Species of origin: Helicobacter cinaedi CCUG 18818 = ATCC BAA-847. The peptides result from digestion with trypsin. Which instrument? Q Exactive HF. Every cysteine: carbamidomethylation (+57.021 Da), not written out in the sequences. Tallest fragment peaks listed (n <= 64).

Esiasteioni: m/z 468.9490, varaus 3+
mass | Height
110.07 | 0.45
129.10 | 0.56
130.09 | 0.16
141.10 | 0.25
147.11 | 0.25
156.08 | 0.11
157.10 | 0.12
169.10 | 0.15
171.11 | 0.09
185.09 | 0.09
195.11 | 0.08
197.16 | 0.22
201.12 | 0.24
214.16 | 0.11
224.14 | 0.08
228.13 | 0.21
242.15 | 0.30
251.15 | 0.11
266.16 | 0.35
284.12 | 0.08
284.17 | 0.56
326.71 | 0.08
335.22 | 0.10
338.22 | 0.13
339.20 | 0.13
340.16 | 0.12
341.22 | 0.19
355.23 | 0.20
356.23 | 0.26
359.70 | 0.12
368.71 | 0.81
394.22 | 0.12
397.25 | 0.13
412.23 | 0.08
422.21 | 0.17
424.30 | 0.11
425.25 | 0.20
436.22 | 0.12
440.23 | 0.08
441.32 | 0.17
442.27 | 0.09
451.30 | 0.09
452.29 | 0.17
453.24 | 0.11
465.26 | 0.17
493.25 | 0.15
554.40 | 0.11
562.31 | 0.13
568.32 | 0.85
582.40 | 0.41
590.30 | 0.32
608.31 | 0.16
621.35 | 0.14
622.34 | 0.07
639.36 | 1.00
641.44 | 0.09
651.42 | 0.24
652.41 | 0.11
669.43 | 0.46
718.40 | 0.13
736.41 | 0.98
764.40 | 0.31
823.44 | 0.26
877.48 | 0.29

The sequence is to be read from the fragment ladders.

Precursor neutral mass is 1403.825 Da (m/z 468.9490, charge state 3+).

y ladder, read from the C-terminal end, beginning with water plus a proton (19.018):
y1 147.11: +128.09 = K
y2 284.17: +137.06 = H
y3 397.25: +113.08 = L/I
y5 568.32: +171.07 = tentatively G + N, order unknown
y6 639.36: +71.04 = A
y7 736.41: +97.05 = P
y8 823.44: +87.03 = S
Spacing between the final y ion and MH+: 581.39 = a gap (residues unknown)

We read the b series from the N-terminus, starting from a proton (1.007):
b ion 356.23: +355.22 = a gap (residues unknown)
b ion 582.40: +226.17 = a gap consistent with L/I + L/I
b ion 669.43: +87.03 = S

That gives <gap 355.22><gap 226.17>SPA<gap 171.07>LHK; these steps do not settle the rest. I and L are not distinguished.

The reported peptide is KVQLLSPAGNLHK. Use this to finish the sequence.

355.22 Da is KVQ, whose residues add up to 355.222.
226.17 Da is LL, whose residues add up to 226.168.
171.07 Da is GN, whose residues add up to 171.064.
Peptide mass: 1403.825 Da (calculated).

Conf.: 0.99
Ions assigned: 110.07 = immonium H, 129.10 = y1-18, 130.09 = y1-17, 141.10 = int(PA-28), 147.11 = y1, 157.10 = int(SP-28), 169.10 = int(PA), 185.09 = int(SP), 201.12 = int(LS), 214.16 = int(QL-28), 228.13 = int(VQ), 242.15 = int(QL), 251.15 = int(LH), 266.16 = y2-18, 284.17 = y2, 326.71 = b6-17^2+, 335.22 = b6^2+, 338.22 = b3-18, 339.20 = b3-17, 340.16 = int(PAGN), 341.22 = int(VQL), 355.23 = int(QLL), 356.23 = b3, 368.71 = y7^2+, 397.25 = y3, 412.23 = y8^2+, 422.21 = int(GNLH), 442.27 = int(QLLS), 451.30 = b4-18, 452.29 = b4-17, 554.40 = a5, 568.32 = y5, 582.40 = b5, 590.30 = int(PAGNLH), 639.36 = y6, 641.44 = a6, 651.42 = b6-18, 669.43 = b6, 736.41 = y7, 823.44 = y8